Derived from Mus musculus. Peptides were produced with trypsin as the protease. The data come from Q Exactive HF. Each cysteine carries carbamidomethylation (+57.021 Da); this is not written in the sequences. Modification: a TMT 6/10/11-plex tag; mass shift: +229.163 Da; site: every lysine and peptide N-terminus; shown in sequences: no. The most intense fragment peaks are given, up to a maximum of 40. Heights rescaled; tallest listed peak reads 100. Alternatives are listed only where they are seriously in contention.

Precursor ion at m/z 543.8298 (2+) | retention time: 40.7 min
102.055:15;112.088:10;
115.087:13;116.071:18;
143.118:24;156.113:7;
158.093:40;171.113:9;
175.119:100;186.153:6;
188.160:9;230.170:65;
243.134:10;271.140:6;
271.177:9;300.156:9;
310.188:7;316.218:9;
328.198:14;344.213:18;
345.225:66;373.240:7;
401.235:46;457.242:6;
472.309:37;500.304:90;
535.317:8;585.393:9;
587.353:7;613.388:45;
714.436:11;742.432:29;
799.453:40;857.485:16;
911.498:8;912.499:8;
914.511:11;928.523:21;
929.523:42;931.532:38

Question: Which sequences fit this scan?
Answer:
#1 NGVLEGIR (0.99)

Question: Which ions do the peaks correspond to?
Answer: 175.119 -> y1, 500.304 -> b3, 345.225 -> y3, 230.170 -> cleaved tag, 401.235 -> b2, 613.388 -> b4, 799.453 -> b6, 158.093 -> y1-NH3, 472.309 -> a3, 742.432 -> b5, 143.118 -> int(GI-CO), 344.213 -> b1, 102.055 -> immonium E, 328.198 -> y3-NH3, 714.436 -> a5, 112.088 -> immonium R-NH3, 243.134 -> int(LE), 171.113 -> int(GI), 585.393 -> a4, 271.177 -> y2-NH3, 316.218 -> a1, 300.156 -> int(LEG), 535.317 -> precursor-NH3^2+, 587.353 -> y5, 373.240 -> a2, 457.242 -> y4-NH3

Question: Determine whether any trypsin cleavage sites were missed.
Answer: Missed cleavages: none.

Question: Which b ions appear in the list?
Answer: b1, b2, b3, b4, b5 and b6.

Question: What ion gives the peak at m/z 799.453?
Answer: The peak at m/z 799.453 is b6: the first 6 residues (NGVLEG), charge 1+.